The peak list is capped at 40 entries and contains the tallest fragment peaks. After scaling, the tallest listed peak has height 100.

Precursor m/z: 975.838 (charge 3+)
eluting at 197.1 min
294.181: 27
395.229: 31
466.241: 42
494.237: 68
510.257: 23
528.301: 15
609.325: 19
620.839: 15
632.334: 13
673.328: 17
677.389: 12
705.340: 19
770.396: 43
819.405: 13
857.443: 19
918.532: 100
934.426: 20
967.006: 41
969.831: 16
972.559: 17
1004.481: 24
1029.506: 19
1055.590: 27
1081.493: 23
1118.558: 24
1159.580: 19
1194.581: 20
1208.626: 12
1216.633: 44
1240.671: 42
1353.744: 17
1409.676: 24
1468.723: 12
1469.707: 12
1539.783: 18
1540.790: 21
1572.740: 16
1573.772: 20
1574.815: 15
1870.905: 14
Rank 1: VAADHPEVDFLSAGYLGQHPLVVDTFK
Confidence: good
Molecular formula: C135H201N33O40
Calculated monoisotopic mass: 2924.4709 Da
Backbone bonds with an ion: 14 of 26
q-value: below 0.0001
Stretches of unproven order: V1-H5, P6-V8, S12-G14, G17-Q18, P20-V22, F26-K27
Peak annotations:
294.181: 27 = y2
395.229: 31 = y3
466.241: 42 = a5
494.237: 68 = b5
510.257: 23 = y4
528.301: 15 = y9++
609.325: 19 = y5
620.839: 15 = y11++
632.334: 13 = unassigned
673.328: 17 = unassigned
677.389: 12 = y12++
705.340: 19 = b14++
770.396: 43 = unassigned
819.405: 13 = b8
857.443: 19 = y16-H2O++
918.532: 100 = y8
934.426: 20 = b9
967.006: 41 = unassigned
969.831: 16 = precursor-H2O+++
972.559: 17 = unassigned
1004.481: 24 = b19++
1029.506: 19 = unassigned
1055.590: 27 = y9
1081.493: 23 = b10
1118.558: 24 = unassigned
1159.580: 19 = y21-NH3++
1194.581: 20 = b11
1208.626: 12 = b23++
1216.633: 44 = y22++
1240.671: 42 = y11
1353.744: 17 = y12
1409.676: 24 = b14
1468.723: 12 = unassigned
1469.707: 12 = unassigned
1539.783: 18 = unassigned
1540.790: 21 = unassigned
1572.740: 16 = b15
1573.772: 20 = unassigned
1574.815: 15 = unassigned
1870.905: 14 = b18

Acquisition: Experimental condition: organism: Synechococcus; treatment: cyanophage infection. Digested with trypsin. These are HCD spectra acquired on Q Exactive.